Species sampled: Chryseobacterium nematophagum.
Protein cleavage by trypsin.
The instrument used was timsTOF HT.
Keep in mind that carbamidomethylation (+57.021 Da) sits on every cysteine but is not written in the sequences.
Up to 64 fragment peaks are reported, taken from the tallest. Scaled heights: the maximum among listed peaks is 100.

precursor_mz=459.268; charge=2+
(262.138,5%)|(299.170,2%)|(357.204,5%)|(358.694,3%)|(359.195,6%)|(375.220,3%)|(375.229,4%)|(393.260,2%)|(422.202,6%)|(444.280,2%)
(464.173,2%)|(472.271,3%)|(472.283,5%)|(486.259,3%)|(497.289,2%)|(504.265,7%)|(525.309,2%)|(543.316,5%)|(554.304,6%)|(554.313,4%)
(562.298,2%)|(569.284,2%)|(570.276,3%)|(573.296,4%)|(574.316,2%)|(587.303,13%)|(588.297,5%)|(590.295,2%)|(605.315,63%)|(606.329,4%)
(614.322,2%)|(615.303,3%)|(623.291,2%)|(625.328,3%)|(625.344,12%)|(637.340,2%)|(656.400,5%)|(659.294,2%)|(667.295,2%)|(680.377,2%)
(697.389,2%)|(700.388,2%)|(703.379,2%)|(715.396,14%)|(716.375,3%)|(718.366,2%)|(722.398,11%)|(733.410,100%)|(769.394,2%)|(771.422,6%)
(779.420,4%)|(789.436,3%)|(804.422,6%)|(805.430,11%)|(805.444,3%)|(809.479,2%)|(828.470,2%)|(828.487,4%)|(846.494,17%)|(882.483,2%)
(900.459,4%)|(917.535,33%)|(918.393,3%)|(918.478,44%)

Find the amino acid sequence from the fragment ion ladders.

With a charge of 2+, the precursor at m/z 459.268 amounts to 916.521 Da as a neutral molecule.

Beginning at water plus a proton (19.018), read the y ions from the C-terminus:
y2 262.138: +243.120 = a mass that would fit D + K, or G + W, or R + S
y3 375.220: +113.082 = L/I
y4 504.265: +129.045 = E
y5 605.315: +101.050 = T
y6 733.410: +128.095 = K
y7 846.494: +113.084 = L/I
Delta (MH+ - last y): 71.03 = A

b series, reading in from the N-terminus, initial value a proton (1.007):
b ion 543.316: +542.309 = a stretch of undetermined residues
b ion 656.400: +113.084 = L/I
b ion 771.422: +115.022 = D
Taking water and the last b ion from MH+ leaves 128.10 = K

Matched to ALKTEIDK, 916.523 Da calc. Note that the steps do not separate L from I.

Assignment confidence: 0.99
Marked peaks: y2 262.138; y3 375.220; y4 504.265; y5 605.315; y6 733.410; y7 846.494; b5 543.316; b6 656.400; b7 771.422; y4-H2O 486.259; y5-H2O 587.303; y5-NH3 588.297; y6-H2O 715.396; y6-NH3 716.375; y6-NH3++ 358.694; y7-H2O 828.487; b5-H2O 525.309; precursor 917.535; int. KTE 359.195